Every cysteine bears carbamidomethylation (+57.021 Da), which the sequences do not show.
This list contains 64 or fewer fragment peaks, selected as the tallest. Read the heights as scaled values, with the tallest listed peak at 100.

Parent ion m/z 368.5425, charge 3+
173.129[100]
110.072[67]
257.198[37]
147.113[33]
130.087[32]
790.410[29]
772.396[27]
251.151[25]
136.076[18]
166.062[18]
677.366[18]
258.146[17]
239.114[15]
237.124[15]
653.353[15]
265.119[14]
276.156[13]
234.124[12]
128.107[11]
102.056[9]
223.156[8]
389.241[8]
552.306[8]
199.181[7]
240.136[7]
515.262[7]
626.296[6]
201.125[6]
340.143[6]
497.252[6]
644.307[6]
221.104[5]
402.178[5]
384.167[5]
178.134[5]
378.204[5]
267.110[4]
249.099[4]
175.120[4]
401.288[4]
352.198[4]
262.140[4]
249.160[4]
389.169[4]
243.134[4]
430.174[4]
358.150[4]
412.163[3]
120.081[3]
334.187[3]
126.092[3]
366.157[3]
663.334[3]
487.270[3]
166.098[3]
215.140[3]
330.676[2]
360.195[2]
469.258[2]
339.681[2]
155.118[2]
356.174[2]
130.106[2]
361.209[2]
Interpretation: SLIHTYLEK
Estimated probability: 99%
Modified residues: none; Elemental formula: C51H82N12O15; Precursor mass error: +3.1 ppm; Share of listed intensity explained: 71%; Bond coverage: 6 of 8; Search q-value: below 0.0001; Source protein: CarD family transcriptional regulator (FUT82_12310, A0A0B7GUN2); Order taken from the database: S1-L2, T5-Y6
Fragment assignments:
m/z 102.056: imm. E
m/z 110.072: imm. H
m/z 130.087: y_1-NH3
m/z 136.076: imm. Y
m/z 147.113: y_1
m/z 173.129: a_2
m/z 201.125: b_2
m/z 215.140: int(LE-CO)
m/z 221.104: int(HT-H2O)
m/z 223.156: int(IH-CO)
m/z 237.124: int(TY-CO)
m/z 239.114: int(HT)
m/z 243.134: int(LE)
m/z 251.151: int(IH)
m/z 258.146: y_2-H2O
m/z 265.119: int(TY)
m/z 276.156: y_2
m/z 334.187: int(IHT-H2O)
m/z 352.198: int(IHT)
m/z 360.195: int(TYL-H2O)
m/z 378.204: int(TYL)
m/z 384.167: int(HTY-H2O)
m/z 389.241: y_3
m/z 402.178: int(HTY)
m/z 515.262: int(IHTY)
m/z 552.306: precursor^2
m/z 653.353: y_5
m/z 772.396: y_6-H2O
m/z 790.410: y_6

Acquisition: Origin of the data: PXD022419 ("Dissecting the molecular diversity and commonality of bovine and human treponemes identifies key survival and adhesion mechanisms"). Conditions of this sample: material: cell pellet. Digestion enzyme: trypsin. Run on Q Exactive.